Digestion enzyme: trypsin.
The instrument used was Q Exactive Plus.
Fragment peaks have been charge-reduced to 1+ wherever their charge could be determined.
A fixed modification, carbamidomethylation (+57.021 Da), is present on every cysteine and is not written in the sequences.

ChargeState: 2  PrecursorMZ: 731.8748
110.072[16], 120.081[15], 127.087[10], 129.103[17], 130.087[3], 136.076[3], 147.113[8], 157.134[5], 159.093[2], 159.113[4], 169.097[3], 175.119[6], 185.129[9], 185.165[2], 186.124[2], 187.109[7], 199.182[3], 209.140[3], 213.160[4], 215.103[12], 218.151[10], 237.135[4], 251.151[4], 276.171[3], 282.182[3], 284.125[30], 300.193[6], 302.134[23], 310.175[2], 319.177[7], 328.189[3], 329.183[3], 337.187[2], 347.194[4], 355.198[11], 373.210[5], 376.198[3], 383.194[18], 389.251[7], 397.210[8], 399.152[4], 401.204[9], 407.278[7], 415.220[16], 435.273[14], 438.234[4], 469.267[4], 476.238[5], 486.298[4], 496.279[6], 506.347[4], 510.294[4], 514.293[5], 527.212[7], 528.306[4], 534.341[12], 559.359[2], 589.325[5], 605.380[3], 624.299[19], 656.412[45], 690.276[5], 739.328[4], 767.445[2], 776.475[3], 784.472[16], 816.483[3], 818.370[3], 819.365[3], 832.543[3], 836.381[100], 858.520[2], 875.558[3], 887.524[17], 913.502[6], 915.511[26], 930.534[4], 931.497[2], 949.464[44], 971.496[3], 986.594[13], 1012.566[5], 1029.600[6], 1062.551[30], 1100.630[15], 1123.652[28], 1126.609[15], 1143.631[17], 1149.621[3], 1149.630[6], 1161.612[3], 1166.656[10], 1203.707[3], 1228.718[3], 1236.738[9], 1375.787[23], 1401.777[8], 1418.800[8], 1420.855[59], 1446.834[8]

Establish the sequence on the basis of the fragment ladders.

Neutral mass 1461.735 Da (precursor m/z 731.8748, 2+).

Reading from the C-terminal end, the y series starts at water plus a proton (19.018):
y1 147.113: +128.095 = K
y2 310.175: +163.062 = Y
y3 438.234: +128.059 = Q
y? 624.299: +186.065 = a gap (could be W, or A + D, or E + G, in either order)
y? 739.328: +115.029 = D
y? 836.381: +97.053 = P
y? 949.464: +113.083 = L/I
y? 1062.551: +113.087 = L/I
y? 1161.612: +99.061 = V
MH+ exceeds the last y ion by 301.13, corresponding to an unread stretch

b-ion ladder, read starting at the N-terminus, from a single proton (1.007):
b2 215.103: +214.096 = a gap (could be D + V, in either order)
b3 302.134: +87.031 = S
b4 401.204: +99.070 = V
b5 514.293: +113.089 = L/I

That gives <gap 214.096>SVLLPD<gap 186.065>QYK; these steps do not settle the rest. L stands for leucine or isoleucine, which have the same mass.

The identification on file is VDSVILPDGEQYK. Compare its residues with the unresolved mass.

VD accounts for the 214.096 gap (calc. 214.095).
GE accounts for the 186.065 gap (calc. 186.064).
The whole peptide comes to 1461.735 Da, against 1461.735 measured.

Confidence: almost certain, 99%
Ion assignments:
* 129.103 = y_1-H2O
* 130.087 = y_1-NH3
* 136.076 = imm. Y
* 147.113 = y_1
* 187.109 = a_2
* 215.103 = b_2
* 282.182 = internal-SVI-H2O
* 284.125 = b_3-H2O
* 300.193 = internal-SVI
* 302.134 = b_3
* 310.175 = y_2
* 373.210 = a_4
* 383.194 = b_4-H2O
* 399.152 = internal-PDGE
* 401.204 = b_4
* 415.220 = internal-DSVI
* 438.234 = y_3
* 496.279 = b_5-H2O
* 514.293 = b_5
* 527.212 = internal-PDGEQ
* 624.299 = y_5
* 690.276 = internal-PDGEQY
* 739.328 = y_6
* 818.370 = y_7-H2O
* 836.381 = y_7
* 949.464 = y_8
* 1062.551 = y_9
* 1161.612 = y_10